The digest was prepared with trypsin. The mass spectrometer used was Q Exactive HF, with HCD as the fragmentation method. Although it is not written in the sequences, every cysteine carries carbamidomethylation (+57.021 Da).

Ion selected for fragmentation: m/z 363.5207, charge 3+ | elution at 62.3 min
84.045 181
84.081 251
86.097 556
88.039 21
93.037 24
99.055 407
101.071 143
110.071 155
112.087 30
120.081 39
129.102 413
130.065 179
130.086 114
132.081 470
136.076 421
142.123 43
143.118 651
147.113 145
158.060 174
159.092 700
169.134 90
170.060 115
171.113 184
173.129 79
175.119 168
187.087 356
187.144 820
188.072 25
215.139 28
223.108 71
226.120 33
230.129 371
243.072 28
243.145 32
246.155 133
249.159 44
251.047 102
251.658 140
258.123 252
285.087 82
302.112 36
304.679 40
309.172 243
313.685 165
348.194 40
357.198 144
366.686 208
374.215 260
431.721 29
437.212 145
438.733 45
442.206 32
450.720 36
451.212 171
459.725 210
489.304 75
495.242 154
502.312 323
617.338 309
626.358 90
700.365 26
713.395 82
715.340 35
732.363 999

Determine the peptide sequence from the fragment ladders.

The precursor ion at m/z 363.5207 carries charge 3+, so its neutral mass is 1087.540 Da.

y fragments, read from the C-terminus, starting with one water and one proton (19.018):
y1 175.119: +156.101 = R
y2 246.155: +71.036 = A
y3 374.215: +128.060 = Q
y4 502.312: +128.097 = K
y5 617.338: +115.026 = D
y6 732.363: +115.025 = possibly D
From: last y ion; to: whole peptide (MH+); difference: 356.18 = an unresolved gap

The b-ion series, read from the N-terminus, with a start of 1.007 (one proton):
b2 171.113: +170.106 = maybe A + V, or G + L/I; order not shown
b(n) 715.340: +544.227 = an unresolved gap
Between the last b ion and the whole peptide (MH+ - H2O): 355.20 = an unresolved gap

Across the two ladders, b 171.113 to the complement of y 732.363: 186.08 = W

So far the sequence reads {170.106}W{115.025}DKQAR, with masses in place of the unread parts.

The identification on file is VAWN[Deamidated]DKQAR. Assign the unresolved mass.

170.106 = VA (calculated 170.106)
115.025 = N[Deamidated] (calculated 115.027)
Total: 1087.541 Da calculated, 1087.540 Da from the precursor.

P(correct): 0.99
Peak identities:
y6	732.363
Imm-W	159.092
a2	143.118
internal AW-CO	230.129
y4	502.312
y5	617.338
y3	374.215
internal AW	258.123
Imm-K-NH3	84.081
y5(2+)	309.172
y7(2+)	459.725
y6(2+)	366.686
b2	171.113
Imm-Q-NH3	84.045
y7-NH3(2+)	451.212
y1	175.119
y8(2+)	495.242
Imm-Q	101.071
y4(2+)	251.658
y2	246.155
internal WN[Deamidated]	302.112
y7-H2O(2+)	450.720
b6	715.340
y4-NH3(2+)	243.145
Imm-R-NH3	112.087
Imm-D	88.039